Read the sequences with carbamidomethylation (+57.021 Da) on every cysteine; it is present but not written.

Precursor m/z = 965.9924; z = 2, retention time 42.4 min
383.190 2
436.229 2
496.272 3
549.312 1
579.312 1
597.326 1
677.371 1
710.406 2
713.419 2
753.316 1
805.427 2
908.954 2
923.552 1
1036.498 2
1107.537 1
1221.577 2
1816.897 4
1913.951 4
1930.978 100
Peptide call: LPGDITLNACAQQLFGGR - 90%
Molecular formula: C83H135N25O26S; Monoisotopic mass: 1929.9731 Da; Error: -1.5 ppm; Matched intensity: 89%; Bonds covered: 10 of 17; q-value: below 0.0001; Protein: Uncharacterized protein (CCNA_01533, A0A0H3C7L3); Position in protein: 163-180; Neutral mass: 1929.970 Da; Residues the ladder does not order: L1-D4, C10-A11, F15-R18
Fragment annotation: y4 = 436.229, y5 = 549.312, y6 = 677.371, y7 = 805.427, y9 = 1036.498, y10 = 1107.537, y11 = 1221.577, b4 = 383.190, b5 = 496.272, b6 = 597.326, b7 = 710.406, b6-H2O = 579.312, precursor = 1930.978

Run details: The sample is from Caulobacter vibrioides NA1000. Recorded for this sample: strain: NA1000; material: whole cells. Protein cleavage by trypsin. Which instrument? timsTOF Pro.